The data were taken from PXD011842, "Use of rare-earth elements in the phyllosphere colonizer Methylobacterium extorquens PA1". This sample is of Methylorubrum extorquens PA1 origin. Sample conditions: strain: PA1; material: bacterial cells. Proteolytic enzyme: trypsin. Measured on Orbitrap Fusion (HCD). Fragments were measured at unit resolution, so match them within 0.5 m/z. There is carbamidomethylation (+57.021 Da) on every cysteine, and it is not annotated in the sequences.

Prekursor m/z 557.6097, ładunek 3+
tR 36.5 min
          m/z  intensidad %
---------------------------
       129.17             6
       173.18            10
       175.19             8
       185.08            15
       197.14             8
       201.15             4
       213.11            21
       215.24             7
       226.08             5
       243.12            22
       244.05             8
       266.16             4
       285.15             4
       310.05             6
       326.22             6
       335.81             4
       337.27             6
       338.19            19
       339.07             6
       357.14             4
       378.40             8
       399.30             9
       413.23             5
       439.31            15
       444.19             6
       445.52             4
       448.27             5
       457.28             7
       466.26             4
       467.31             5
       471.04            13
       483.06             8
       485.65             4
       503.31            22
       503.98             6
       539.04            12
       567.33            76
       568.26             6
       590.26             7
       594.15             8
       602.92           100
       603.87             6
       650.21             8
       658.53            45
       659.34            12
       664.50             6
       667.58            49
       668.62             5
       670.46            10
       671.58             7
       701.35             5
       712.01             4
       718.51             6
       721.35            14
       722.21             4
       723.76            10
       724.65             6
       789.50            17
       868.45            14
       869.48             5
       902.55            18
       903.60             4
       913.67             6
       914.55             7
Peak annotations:
| m/z | ion |
|---|---|
| 175.19 | y1 |
| 399.30 | y3 |
| 664.50 | y5 |
| 721.35 | y6 |
| 868.45 | y7 |
| 503.31 | y8^2 |
| 539.04 | y9^2 |
| 567.33 | y10^2 |
| 602.92 | y11^2 |
| 667.58 | y12^2 |
| 723.76 | y13^2 |
| 483.06 | y13^3 |
| 338.19 | b3 |
| 467.31 | b4 |
| 658.53 | y12-18^2 |
| 197.14 | a2 |
| 722.21 | y6 M+1 |
| 869.48 | y7 M+1 |
Top candidate: [-17.0265]-QLLEAGAHFGHQSHR, probability 99%
Modifications: cyclisation to pyroglutamate on the N-terminus | Molecular formula: C73H107N25O21 | Monoisotopic mass: 1669.8073 Da | Matched intensity: 54% | Cleavages seen: 11 of 14 | Species: Methylorubrum extorquens | Neutral mass: 1669.807 Da | Residues whose order the peaks leave open: Q1-L2, H11-Q12, S13-H14